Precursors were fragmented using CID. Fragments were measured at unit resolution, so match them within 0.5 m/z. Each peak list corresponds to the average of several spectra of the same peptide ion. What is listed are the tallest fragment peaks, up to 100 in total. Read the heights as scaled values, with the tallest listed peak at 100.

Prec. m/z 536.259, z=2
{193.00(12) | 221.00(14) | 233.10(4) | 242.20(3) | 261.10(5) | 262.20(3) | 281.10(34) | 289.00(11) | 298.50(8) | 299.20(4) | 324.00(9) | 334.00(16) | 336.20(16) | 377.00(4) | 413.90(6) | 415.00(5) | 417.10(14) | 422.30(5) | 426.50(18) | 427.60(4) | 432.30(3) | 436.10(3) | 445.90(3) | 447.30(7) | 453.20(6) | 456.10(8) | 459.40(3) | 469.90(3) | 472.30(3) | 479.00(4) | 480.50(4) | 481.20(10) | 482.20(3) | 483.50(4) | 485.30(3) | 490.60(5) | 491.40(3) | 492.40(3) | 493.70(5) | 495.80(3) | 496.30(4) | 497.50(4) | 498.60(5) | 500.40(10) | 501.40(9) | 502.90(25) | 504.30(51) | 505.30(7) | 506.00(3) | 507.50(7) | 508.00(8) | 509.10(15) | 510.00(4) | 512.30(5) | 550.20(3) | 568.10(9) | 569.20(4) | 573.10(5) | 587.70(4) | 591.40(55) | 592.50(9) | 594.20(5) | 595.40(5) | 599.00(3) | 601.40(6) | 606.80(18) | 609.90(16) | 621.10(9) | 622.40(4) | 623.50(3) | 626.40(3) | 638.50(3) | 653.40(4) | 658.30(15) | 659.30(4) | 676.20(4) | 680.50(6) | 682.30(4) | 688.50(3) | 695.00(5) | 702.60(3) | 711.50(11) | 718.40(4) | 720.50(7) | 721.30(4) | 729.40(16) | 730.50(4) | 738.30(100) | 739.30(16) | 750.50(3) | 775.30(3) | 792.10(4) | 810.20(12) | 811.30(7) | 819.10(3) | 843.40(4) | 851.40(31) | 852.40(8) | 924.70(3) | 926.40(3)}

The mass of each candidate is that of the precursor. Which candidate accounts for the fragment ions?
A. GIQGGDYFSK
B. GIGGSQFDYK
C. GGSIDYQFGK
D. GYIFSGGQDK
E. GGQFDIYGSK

D

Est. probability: 0.99
Annotation:
a2: 193.00
b2: 221.00
b3: 334.00
y8++: 426.50
y4: 447.30
a4: 453.20
b4: 481.20
b4 M+1: 482.20
y5: 504.30
y5 M+1: 505.30
b5-H2O: 550.20
b5: 568.10
b5 M+1: 569.20
y6: 591.40
y6 M+1: 592.50
b7: 682.30
y7: 738.30
y7 M+1: 739.30
b8: 810.20
b8 M+1: 811.30
y8: 851.40
y8 M+1: 852.40